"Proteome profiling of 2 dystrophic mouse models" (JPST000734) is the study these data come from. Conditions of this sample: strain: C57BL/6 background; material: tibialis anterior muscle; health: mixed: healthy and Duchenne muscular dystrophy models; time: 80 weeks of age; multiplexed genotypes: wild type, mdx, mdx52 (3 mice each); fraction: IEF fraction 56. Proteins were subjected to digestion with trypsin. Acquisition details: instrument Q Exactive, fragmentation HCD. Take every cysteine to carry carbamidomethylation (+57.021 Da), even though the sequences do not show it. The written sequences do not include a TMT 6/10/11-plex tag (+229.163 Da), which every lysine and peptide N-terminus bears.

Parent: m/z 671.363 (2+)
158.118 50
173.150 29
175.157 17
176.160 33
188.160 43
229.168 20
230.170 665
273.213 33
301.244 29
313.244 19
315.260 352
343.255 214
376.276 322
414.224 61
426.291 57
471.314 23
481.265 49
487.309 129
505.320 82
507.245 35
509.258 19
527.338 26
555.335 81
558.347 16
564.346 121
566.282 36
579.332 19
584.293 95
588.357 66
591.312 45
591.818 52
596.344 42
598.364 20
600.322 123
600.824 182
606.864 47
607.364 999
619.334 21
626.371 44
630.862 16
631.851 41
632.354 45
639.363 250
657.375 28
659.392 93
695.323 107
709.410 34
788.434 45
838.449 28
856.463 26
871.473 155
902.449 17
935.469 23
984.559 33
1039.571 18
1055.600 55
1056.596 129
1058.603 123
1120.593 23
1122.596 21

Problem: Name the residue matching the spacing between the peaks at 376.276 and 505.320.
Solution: A difference of 129.044 is observed; it matches glutamate (E), residue mass 129.043.

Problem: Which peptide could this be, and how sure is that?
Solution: {"IM(ox)EAM(ox)EK": "95%"}

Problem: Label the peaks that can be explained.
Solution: cleaved tag (230.170), a1 (315.260), y1 (376.276), p-CH4SO 2+ (639.363), b1 (343.255), y2-H2O (487.309), y4-CH4SO (659.392), y2 (505.320), b3-CH4SO (555.335), y3-CH4SO (588.357), b2-CH4SO (426.291), y5-CH4SO (788.434), b4-CH4SO (626.371), y6-CH4SO (935.469), b3 (619.334), b6-CH4SO (902.449)

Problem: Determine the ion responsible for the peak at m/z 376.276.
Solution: That peak, m/z 376.276, is y1: the last residue (K), charge 1+.

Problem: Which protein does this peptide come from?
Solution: Peptidyl-prolyl cis-trans isomerase NIMA-interacting 4 (Pin4, Q9CWW6), residues 51 to 57.

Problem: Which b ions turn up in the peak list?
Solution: b1 and b3.

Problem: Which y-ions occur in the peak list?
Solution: y1 and y2.